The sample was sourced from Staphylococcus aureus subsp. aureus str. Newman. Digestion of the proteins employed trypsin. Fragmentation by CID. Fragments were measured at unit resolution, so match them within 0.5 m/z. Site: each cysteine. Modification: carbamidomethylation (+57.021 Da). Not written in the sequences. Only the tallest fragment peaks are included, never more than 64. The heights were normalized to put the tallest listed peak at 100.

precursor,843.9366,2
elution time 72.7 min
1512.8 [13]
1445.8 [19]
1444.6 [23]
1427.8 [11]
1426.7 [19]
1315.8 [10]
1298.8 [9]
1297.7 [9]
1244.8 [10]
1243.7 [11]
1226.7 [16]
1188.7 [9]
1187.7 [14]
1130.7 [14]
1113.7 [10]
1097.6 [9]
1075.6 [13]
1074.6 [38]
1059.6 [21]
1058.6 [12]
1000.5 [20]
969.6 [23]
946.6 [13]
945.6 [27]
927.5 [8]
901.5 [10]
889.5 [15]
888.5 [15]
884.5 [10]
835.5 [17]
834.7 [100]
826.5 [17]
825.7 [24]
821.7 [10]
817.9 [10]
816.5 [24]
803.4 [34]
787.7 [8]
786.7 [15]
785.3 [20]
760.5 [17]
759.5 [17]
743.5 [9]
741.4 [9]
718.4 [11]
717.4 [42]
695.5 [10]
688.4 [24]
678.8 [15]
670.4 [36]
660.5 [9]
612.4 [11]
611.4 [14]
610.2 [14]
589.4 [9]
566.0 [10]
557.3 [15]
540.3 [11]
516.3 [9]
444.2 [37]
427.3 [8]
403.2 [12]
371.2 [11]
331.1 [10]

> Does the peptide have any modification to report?
Modifications to report: none.

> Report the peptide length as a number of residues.
14 residues in total.

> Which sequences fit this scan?
SNEILIVDDEDRIR
Match probability: 0.99

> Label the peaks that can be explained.
* 688.4 = y5
* 803.4 = y6
* 1130.7 = y9
* 566.0 = y9++
* 1243.7 = y10
* 678.8 = y11++
* 743.5 = y12++
* 331.1 = b3
* 557.3 = b5
* 670.4 = b6
* 884.5 = b8
* 1512.8 = b13
* 540.3 = b5-NH3
* 741.4 = a7
* 427.3 = b4-NH3 or y3-NH3
* 444.2 = b4 or y3
* 834.7 = precursor-H2O++
* 1244.8 = y10 M+1